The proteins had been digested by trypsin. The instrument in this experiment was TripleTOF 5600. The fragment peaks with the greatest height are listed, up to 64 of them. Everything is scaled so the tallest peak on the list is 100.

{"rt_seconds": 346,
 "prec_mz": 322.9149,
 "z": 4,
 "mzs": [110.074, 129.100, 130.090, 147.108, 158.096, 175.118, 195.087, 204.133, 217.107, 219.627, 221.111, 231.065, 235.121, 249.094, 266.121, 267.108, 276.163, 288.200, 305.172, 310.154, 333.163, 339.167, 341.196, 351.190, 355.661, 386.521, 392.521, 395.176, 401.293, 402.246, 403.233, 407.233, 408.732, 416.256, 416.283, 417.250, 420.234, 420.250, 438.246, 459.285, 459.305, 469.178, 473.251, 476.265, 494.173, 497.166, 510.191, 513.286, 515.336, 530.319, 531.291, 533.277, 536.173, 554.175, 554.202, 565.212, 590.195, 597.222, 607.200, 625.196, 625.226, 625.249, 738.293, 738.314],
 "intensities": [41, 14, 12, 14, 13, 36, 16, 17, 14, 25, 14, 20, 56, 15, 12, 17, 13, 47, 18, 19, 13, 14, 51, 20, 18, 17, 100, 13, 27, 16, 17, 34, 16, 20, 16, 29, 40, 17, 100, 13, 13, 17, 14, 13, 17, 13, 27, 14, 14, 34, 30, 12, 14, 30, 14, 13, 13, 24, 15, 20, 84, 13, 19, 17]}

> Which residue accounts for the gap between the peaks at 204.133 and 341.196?
Gap: 137.063 | Match: histidine (H) | Residue mass: 137.059

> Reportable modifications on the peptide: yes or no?
No, none.

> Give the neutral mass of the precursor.
(m/z − 1.00728) × 4 = 1287.630 Da.

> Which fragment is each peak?
204.133  y_2
341.196  y_3
438.246  y_4
219.627  y_4++
408.732  y_8++
473.251  y_9++
392.521  y_11+++
738.314  b_7
420.234  y_4-H2O
497.166  internal DDEH
110.074  imm H

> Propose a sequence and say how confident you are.
LDDEHGAIPHGK
Match confidence: high

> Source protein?
GLOBIN domain-containing protein (A0A0K0ECW9), residues 19 to 30.

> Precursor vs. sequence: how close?
That is an error of +7.5 ppm, since the calculated m/z is 322.9125.

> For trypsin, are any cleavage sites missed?
Missed cleavages: none.